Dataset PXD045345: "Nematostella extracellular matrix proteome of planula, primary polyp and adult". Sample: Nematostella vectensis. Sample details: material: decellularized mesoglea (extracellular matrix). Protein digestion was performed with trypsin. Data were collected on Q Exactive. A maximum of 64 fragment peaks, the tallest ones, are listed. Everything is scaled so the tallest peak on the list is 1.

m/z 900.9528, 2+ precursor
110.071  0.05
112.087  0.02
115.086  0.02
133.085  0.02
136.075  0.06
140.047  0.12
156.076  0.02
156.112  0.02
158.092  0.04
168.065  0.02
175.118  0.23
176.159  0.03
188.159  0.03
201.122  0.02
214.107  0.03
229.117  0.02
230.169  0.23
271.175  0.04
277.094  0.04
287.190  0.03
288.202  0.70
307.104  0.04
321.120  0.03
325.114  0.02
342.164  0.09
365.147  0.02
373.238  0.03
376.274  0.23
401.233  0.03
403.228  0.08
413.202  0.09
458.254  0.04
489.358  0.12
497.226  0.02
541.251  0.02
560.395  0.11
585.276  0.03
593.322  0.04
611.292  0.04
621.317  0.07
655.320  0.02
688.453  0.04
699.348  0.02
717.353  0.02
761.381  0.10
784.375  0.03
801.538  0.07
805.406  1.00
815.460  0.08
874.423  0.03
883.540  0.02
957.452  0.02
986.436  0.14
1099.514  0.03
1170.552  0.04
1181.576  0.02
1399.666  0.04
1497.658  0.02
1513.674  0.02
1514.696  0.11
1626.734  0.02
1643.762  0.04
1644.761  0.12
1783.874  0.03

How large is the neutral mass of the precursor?
The m/z less the proton mass (1.00728), all multiplied by 2, is 1799.891 Da.

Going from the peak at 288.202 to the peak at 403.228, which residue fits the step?
The separation is 115.026, consistent with aspartate (D) at residue mass 115.027.

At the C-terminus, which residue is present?
Residue: arginine (R).

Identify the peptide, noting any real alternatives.
#1 [+229.1629]-GNGYYSDIAIDDIR	99%

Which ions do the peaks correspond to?
175.118: y1, 288.202: y2, 403.228: y3, 815.460: y7, 1514.696: y13, 287.190: b1, 401.233: b2, 458.254: b3, 621.317: b4, 784.375: b5, 986.436: b7, 1099.514: b8, 1170.552: b9, 158.092: y1-NH3, 271.175: y2-NH3, 373.238: a2, 593.322: a4, 112.087: Imm-R-NH3, 136.075: Imm-Y, 230.169: intact tag